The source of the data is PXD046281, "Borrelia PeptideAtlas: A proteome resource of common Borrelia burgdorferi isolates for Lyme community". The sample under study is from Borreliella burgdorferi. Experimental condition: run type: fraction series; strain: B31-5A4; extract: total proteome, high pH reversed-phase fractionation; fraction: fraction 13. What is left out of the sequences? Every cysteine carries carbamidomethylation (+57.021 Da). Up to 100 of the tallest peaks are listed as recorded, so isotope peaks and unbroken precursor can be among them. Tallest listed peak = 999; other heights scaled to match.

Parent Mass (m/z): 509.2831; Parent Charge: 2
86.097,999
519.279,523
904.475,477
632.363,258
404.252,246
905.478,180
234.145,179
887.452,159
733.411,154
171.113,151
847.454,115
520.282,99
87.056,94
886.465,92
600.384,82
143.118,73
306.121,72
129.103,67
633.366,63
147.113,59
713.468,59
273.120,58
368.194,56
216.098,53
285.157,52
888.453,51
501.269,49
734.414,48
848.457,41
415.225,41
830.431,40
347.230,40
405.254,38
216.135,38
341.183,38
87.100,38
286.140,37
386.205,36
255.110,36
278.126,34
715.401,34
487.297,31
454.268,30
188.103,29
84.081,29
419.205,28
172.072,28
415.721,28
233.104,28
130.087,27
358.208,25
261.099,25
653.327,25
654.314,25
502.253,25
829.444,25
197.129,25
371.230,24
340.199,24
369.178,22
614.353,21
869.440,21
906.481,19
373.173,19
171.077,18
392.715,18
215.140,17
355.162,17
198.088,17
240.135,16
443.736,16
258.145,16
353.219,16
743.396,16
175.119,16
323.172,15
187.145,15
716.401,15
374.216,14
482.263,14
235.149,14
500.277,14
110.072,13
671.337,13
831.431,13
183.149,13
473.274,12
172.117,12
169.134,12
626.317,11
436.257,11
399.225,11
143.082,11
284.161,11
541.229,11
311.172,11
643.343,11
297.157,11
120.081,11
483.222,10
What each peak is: K-NH3 immonium at 84.081 | L/I immonium at 86.097 | N immonium at 87.056 | L/I immonium iso1 at 87.100 | y_1-H2O at 129.103 | y_1-NH3 at 130.087 | y_1 at 147.113 | y_2-H2O at 216.135 | y_2 at 234.145 | y_2 iso1 at 235.149 | y_5-H2O++ at 258.145 | b_2 at 285.157 | int(VDA) at 286.140 | y_3 at 347.230 | a_3 at 358.208 | b_3-H2O at 368.194 | b_3-NH3 at 369.178 | b_3 at 386.205 | b_7++ at 392.715 | int(VDAL) at 399.225 | parent-H2O++ at 500.277 | y_6-H2O at 614.353 | y_6 at 632.363 | y_6 iso1 at 633.366 | a_6 at 643.343 | b_6-H2O at 653.327 | b_6-NH3 at 654.314 | b_6 at 671.337 | y_7-H2O at 715.401 | y_7-H2O iso1 at 716.401 | y_7 at 733.411 | y_7 iso1 at 734.414
Proposed sequence: (ac)-NKTVDALSK (very high, 99%)
Modifications: acetylation on the N-terminus
Precursor mass error: +1.4 ppm
Intensity explained: 41%
Bond coverage: 5 of 8
Neutral mass: 1016.552 Da